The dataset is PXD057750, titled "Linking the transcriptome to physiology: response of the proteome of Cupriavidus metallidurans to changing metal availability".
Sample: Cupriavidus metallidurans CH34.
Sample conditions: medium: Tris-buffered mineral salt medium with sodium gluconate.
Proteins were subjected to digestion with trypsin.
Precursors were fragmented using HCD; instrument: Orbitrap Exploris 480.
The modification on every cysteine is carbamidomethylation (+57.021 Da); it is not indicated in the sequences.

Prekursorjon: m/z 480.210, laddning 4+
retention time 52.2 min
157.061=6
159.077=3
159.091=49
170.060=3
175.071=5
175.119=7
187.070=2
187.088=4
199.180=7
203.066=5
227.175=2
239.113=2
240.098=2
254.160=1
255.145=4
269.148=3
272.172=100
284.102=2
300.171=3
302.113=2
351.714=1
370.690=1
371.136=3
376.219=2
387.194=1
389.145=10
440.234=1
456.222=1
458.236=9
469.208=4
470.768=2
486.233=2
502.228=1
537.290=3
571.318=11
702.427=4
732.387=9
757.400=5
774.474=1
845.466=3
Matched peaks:
175.119 → y1
440.234 → y3
537.290 → y4
269.148 → y4++
159.077 → b2
469.208 → b4
Top hit: SAFYHDAMDIDDPHQR
Chance of being right: 65%